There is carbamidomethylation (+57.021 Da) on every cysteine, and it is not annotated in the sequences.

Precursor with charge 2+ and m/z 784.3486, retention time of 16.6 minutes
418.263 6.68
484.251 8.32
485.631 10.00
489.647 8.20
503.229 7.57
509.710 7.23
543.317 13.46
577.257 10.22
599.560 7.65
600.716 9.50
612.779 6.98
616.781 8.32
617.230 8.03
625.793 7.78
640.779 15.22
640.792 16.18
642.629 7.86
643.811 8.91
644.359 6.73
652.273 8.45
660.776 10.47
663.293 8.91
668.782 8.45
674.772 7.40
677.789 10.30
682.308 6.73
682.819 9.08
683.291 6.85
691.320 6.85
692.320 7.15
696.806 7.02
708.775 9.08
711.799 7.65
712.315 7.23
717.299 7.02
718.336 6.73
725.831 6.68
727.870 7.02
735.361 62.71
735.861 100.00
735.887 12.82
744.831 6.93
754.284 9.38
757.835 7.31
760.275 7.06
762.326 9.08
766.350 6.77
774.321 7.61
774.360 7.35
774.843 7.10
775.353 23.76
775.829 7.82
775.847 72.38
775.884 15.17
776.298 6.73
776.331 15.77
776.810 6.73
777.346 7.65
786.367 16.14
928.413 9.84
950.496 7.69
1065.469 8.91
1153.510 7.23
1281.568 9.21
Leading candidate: WTSQHS(+79.97)NTQTLGK
How sure: medium
Other possibilities: WTSQHSNT(+79.97)QTLGK [very low]
Too few site-determining ions to place the modification firmly.
Source protein: La-related protein 1 (LARP1, Q6PKG0)
Location: 1084-1096
Precursor neutral mass: 1566.683 Da
Explained peaks, assuming the first:
418.263 6.68 [y4]
484.251 8.32 [y9-H3PO4++]
485.631 10.00 [none]
489.647 8.20 [none]
503.229 7.57 [b4]
509.710 7.23 [none]
543.317 13.46 [none]
577.257 10.22 [b10-H3PO4++]
599.560 7.65 [none]
600.716 9.50 [none]
612.779 6.98 [none]
616.781 8.32 [none]
617.230 8.03 [b10-H2O++]
625.793 7.78 [none]
640.779 15.22 [y11++]
640.792 16.18 [none]
642.629 7.86 [none]
643.811 8.91 [none]
644.359 6.73 [none]
652.273 8.45 [none]
660.776 10.47 [none]
663.293 8.91 [none]
668.782 8.45 [none]
674.772 7.40 [none]
677.789 10.30 [none]
682.308 6.73 [y12-H2O++]
682.819 9.08 [none]
683.291 6.85 [none]
691.320 6.85 [y12++]
692.320 7.15 [none]
696.806 7.02 [none]
708.775 9.08 [none]
711.799 7.65 [none]
712.315 7.23 [none]
717.299 7.02 [none]
718.336 6.73 [none]
725.831 6.68 [none]
727.870 7.02 [none]
735.361 62.71 [parent-H3PO4++]
735.861 100.00 [parent-H3PO4++ iso1]
735.887 12.82 [none]
744.831 6.93 [none]
754.284 9.38 [none]
757.835 7.31 [none]
760.275 7.06 [none]
762.326 9.08 [none]
766.350 6.77 [none]
774.321 7.61 [none]
774.360 7.35 [none]
774.843 7.10 [none]
775.353 23.76 [parent-H2O++]
775.829 7.82 [parent-NH3++]
775.847 72.38 [none]
775.884 15.17 [none]
776.298 6.73 [none]
776.331 15.77 [none]
776.810 6.73 [none]
777.346 7.65 [none]
786.367 16.14 [none]
928.413 9.84 [y8]
950.496 7.69 [none]
1065.469 8.91 [y9]
1153.510 7.23 [b10-H3PO4]
1281.568 9.21 [none]

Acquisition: The biological source of the sample is Homo sapiens. Sample conditions: strain: HEK293T; material: cell lysate; extract: TiO2 phosphopeptide enrichment. The protease used was trypsin.